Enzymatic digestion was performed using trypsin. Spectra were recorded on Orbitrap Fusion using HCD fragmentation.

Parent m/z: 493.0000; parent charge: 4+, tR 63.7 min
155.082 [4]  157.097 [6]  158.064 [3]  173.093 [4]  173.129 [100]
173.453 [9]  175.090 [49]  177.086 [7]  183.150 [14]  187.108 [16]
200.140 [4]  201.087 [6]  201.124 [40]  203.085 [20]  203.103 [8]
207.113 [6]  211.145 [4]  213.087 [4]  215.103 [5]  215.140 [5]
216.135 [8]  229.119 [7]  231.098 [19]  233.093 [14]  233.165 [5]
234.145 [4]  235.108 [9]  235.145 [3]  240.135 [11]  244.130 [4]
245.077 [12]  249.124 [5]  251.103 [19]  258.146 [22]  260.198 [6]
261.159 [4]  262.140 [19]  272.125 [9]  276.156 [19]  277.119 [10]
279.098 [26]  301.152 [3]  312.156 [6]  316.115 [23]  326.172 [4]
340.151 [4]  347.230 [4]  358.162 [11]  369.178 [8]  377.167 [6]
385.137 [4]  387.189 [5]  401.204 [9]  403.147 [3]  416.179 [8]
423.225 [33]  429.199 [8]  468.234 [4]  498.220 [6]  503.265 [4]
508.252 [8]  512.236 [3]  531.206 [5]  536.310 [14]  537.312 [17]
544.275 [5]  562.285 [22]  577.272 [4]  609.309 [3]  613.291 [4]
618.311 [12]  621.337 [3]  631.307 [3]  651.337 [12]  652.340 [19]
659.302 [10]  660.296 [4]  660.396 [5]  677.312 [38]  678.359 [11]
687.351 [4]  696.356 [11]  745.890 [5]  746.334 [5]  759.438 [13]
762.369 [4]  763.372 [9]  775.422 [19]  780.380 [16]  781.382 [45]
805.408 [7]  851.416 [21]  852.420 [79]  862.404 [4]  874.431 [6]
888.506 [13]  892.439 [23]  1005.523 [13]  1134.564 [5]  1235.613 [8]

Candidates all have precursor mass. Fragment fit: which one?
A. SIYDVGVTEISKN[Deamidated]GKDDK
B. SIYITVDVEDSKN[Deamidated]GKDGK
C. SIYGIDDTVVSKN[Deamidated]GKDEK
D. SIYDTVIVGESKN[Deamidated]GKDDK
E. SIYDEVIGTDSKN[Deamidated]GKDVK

(A)
Count of matched b and y ions: 14 for A, 1 for B, 4 for C, 8 for D and 3 for E.

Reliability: 99%
Peak assignments:
ion	m/z
y2	262.140
y3	377.167
y5	562.285
y6	677.312
y7	805.408
y8	892.439
y9	1005.523
y9^2+	503.265
y10	1134.564
y11	1235.613
y11^2+	618.311
y13^2+	696.356
y14^2+	745.890
b2	201.124
y2-H2O	244.130
y5-H2O	544.275
y6-H2O	659.302
y8-H2O	874.431
y11-H2O^2+	609.309
y13-H2O^2+	687.351
a2	173.129
internal-GVT-H2O	240.135
internal-GVT	258.146
internal-DVG	272.125
internal-KN[Deamidated]G	301.152
internal-GVTE	387.189
internal-N[Deamidated]GKD	416.179